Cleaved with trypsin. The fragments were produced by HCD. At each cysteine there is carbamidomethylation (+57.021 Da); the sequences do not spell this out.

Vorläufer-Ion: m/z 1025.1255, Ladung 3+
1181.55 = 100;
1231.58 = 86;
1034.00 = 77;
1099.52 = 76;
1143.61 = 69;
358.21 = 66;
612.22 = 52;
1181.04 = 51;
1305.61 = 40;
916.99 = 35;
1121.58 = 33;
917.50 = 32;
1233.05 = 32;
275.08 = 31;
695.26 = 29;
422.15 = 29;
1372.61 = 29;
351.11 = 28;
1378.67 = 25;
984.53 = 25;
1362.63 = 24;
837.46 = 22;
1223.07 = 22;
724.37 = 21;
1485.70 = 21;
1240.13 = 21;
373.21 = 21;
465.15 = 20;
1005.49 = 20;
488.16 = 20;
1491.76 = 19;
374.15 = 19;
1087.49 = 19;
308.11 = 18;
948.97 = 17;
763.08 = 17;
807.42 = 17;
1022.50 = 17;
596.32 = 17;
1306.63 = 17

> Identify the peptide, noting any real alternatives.
[+43.0058]-FCNFTYMGNSSTELEQHFLQTHPNK
Certainty: firm, 99%

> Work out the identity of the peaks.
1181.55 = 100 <y20(2+)+i>;
1231.58 = 86 <y21(2+)>;
1034.00 = 77 <y18(2+)>;
1099.52 = 76 <y19(2+)>;
1143.61 = 69 <?>;
358.21 = 66 <y3>;
612.22 = 52 <b4>;
1181.04 = 51 <y20(2+)>;
1305.61 = 40 <?>;
916.99 = 35 <?>;
1121.58 = 33 <y9>;
917.50 = 32 <?>;
1233.05 = 32 <?>;
275.08 = 31 <internal-CN>;
695.26 = 29 <b5-18>;
422.15 = 29 <internal-CNF>;
1372.61 = 29 <?>;
351.11 = 28 <b2>;
1378.67 = 25 <y11>;
984.53 = 25 <y8>;
1362.63 = 24 <?>;
837.46 = 22 <y7>;
1223.07 = 22 <y21-17(2+)>;
724.37 = 21 <y6>;
1485.70 = 21 <?>;
1240.13 = 21 <?>;
373.21 = 21 <?>;
465.15 = 20 <b3>;
1005.49 = 20 <y17(2+)>;
488.16 = 20 <?>;
1491.76 = 19 <y12>;
374.15 = 19 <?>;
1087.49 = 19 <?>;
308.11 = 18 <?>;
948.97 = 17 <?>;
763.08 = 17 <?>;
807.42 = 17 <?>;
1022.50 = 17 <?>;
596.32 = 17 <y5>;
1306.63 = 17 <?>

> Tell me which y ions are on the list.
y3, y5, y6, y7, y8, y9, y11, y12, y17, y18, y19, y20 and y21.

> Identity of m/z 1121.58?
At m/z 1121.58 the ion is y9, which denotes the last 9 residues (HFLQTHPNK), charge 1+.

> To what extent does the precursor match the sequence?
The deviation from the calculated m/z of 1025.1238 is +1.7 ppm.

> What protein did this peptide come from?
Zinc finger transcription factor Trps1 (TRPS1, Q9UHF7), residues 337 to 361.